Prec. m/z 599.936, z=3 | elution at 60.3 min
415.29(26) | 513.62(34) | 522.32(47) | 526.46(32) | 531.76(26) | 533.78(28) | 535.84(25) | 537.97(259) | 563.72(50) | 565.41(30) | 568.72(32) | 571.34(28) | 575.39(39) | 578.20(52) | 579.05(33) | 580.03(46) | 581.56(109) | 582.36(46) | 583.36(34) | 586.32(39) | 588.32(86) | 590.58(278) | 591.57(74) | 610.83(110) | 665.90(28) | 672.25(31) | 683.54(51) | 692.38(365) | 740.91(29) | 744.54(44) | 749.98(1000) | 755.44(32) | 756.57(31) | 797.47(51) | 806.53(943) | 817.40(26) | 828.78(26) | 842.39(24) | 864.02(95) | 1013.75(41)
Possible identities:
1. ADIDYAH[+57.0215]AEADTTYGK	moderate, 65%
Observed mass: 1796.786 Da
Peak identities:
mz,ion
749.98,y13(2+)
806.53,y14(2+)
692.38,y12(2+)
537.97,y14(3+)
610.83,y11(2+)
864.02,y15(2+)
578.20,b5
522.32,b9(2+)
575.39,y10(2+)
755.44,y7
665.90,b12(2+)
415.29,b4

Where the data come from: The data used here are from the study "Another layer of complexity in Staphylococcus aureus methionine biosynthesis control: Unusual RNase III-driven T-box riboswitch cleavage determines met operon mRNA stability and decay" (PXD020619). The origin of the sample is Staphylococcus aureus subsp. aureus str. Newman. Digested with trypsin. MS2 fragmentation method: CID. Fragments were measured at unit resolution, so match them within 0.5 m/z.